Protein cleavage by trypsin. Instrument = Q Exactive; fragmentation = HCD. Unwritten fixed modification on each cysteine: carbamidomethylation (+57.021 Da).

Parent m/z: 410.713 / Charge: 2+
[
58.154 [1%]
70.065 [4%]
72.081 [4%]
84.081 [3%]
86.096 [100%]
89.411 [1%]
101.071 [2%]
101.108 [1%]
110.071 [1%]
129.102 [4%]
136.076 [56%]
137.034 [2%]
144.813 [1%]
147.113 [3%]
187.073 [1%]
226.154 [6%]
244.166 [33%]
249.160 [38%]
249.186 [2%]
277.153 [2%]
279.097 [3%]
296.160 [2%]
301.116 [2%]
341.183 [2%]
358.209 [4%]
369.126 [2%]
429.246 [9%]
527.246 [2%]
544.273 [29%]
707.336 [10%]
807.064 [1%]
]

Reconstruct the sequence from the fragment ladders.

For the precursor at m/z 410.713 in charge state 2+, the neutral mass is 819.411 Da.

y series, C-terminal end first, starting from the mass of water plus a proton (19.018):
y1 147.113: +128.095 = K
y2 244.166: +97.053 = P
y3 358.209: +114.043 = N
y4 429.246: +71.037 = A
y5 544.273: +115.027 = D
y6 707.336: +163.063 = Y
From the last y ion to the intact peptide (MH+): 113.08 = L/I

The matched peptide reads LYDANPK and has a calculated mass of 819.413 Da. The masses do not tell L from I, so that choice is not read from the ladders.

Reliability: 99%
Marked peaks: immonium P = 70.065, immonium K-NH3 = 84.081, immonium L/I = 86.096, immonium K = 101.108, y1-H2O+ = 129.102, immonium Y = 136.076, y1+ = 147.113, int DA = 187.073, y2-H2O+ = 226.154, y2+ = 244.166, a2+ = 249.160, b2+ = 277.153, int YD = 279.097, int DAN = 301.116, y3-NH3+ = 341.183, y3+ = 358.209, y4+ = 429.246, y5-NH3+ = 527.246, y5+ = 544.273, y6+ = 707.336